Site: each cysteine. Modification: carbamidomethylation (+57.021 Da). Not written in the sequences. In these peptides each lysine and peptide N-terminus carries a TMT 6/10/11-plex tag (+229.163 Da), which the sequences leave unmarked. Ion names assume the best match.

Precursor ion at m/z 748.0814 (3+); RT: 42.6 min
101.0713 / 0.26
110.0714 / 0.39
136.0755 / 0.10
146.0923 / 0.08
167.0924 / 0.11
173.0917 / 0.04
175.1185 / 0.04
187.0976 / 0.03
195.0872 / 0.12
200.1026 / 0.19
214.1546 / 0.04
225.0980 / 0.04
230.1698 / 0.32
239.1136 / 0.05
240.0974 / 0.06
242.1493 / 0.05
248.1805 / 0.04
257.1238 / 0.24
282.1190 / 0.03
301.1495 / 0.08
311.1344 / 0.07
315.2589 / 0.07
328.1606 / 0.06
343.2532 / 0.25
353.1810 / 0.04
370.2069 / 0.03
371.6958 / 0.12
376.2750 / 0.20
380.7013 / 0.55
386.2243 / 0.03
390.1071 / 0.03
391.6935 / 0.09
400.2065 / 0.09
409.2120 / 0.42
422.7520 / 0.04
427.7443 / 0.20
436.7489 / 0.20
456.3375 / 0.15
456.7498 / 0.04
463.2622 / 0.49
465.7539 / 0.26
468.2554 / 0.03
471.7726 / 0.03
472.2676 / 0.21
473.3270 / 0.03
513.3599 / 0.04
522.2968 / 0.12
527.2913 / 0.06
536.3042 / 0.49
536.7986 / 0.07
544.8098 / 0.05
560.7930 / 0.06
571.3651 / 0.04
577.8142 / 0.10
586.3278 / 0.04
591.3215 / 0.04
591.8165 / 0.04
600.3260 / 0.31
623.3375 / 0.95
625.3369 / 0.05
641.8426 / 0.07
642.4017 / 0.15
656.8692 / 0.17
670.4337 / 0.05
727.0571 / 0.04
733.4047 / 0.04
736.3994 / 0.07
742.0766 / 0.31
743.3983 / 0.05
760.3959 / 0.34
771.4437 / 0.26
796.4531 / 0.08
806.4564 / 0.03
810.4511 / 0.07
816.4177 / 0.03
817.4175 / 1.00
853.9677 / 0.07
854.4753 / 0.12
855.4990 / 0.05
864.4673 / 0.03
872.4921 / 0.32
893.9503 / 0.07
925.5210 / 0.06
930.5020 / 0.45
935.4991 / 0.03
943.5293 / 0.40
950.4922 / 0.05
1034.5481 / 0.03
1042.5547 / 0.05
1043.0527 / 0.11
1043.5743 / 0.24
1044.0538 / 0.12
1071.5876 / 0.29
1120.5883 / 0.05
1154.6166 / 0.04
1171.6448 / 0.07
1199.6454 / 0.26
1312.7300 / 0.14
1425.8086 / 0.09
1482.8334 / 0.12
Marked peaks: 376.2750 [y_1+] | 536.3042 [y_2+] | 623.3375 [y_3+] | 760.3959 [y_4+] | 380.7013 [y_4++] | 817.4175 [y_5+] | 409.2120 [y_5++] | 930.5020 [y_6+] | 465.7539 [y_6++] | 522.2968 [y_7++] | 1171.6448 [y_8+] | 586.3278 [y_8++] | 736.3994 [y_11++] | 893.9503 [y_14++] | 950.4922 [y_15++] | 343.2532 [b_1+] | 456.3375 [b_2+] | 513.3599 [b_3+] | 642.4017 [b_4+] | 771.4437 [b_5+] | 872.4921 [b_6+] | 943.5293 [b_7+] | 1071.5876 [b_8+] | 1199.6454 [b_9+] | 1312.7300 [b_10+] | 1425.8086 [b_11+] | 1482.8334 [b_12+] | 810.4511 [b_13++] | 853.9677 [b_14++] | 371.6958 [y_4-H2O++] | 400.2065 [y_5-H2O++] | 456.7498 [y_6-H2O++] | 1154.6166 [y_8-NH3+] | 577.8142 [y_8-NH3++] | 641.8426 [y_9-NH3++] | 854.4753 [b_6-H2O+] | 925.5210 [b_7-H2O+] | 315.2589 [a_1+] | 742.0766 [prec-H2O+++] | 167.0924 [internal GH-CO] | 173.0917 [internal TA] | 195.0872 [internal GH] | 200.1026 [internal AQ] | 214.1546 [internal QL-CO] | 225.0980 [internal HS] | 242.1493 [internal QL] | 257.1238 [internal QQ] | 282.1190 [internal GHS] | 301.1495 [internal TAQ] | 328.1606 [internal AQQ] | 370.2069 [internal QQL] | 101.0713 [immonium Q] | 110.0714 [immonium H] | 230.1698 [intact tag]
Top hit: LLGEETAQQLLGHSCK, probability 99%
Molecular formula: C91[13C]8H166N24[15N]2O30S | Precursor error: +1.4 ppm | Matched intensity: 74% | Bonds covered: 15 of 15 | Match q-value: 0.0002 | Precursor neutral mass: 2241.222 Da | Order not shown by the fragments: none

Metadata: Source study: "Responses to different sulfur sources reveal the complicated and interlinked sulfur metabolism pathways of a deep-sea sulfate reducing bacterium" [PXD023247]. Species sampled: Oceanidesulfovibrio marinus. Experimental condition: run type: fraction series; strain: CS1; material: cells. Proteolysis: trypsin. Acquisition: HCD on Q Exactive Plus.